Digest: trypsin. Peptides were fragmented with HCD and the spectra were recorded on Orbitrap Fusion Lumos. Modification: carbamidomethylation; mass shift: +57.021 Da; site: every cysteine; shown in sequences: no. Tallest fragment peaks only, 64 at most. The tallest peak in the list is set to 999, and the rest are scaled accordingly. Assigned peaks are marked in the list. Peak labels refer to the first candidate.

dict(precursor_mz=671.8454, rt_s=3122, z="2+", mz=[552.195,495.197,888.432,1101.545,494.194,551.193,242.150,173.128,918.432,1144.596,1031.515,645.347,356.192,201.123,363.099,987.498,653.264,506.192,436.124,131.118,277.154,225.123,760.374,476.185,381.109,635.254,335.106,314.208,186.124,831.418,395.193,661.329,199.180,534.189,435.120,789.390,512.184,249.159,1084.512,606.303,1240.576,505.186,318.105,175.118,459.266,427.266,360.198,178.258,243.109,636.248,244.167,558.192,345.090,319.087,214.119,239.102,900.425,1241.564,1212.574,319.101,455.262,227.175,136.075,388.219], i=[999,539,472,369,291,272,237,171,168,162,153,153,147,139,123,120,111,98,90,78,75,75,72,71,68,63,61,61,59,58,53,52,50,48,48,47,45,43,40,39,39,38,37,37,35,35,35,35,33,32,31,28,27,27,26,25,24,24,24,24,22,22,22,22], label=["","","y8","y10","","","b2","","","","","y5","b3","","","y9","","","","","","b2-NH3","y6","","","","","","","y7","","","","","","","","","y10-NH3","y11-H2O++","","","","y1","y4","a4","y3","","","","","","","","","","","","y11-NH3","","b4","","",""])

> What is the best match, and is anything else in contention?
LQNVGADWVNAR
P(correct): 99%

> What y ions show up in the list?
y1, y3, y4, y5, y6, y7, y8, y9 and y10.

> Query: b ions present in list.
b2, b3 and b4.

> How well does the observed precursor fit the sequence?
That is an error of -2.0 ppm, since the calculated m/z is 671.8468.

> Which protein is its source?
Starch-binding domain-containing protein 1 (Stbd1, Q8C7E7), residues 102 to 113.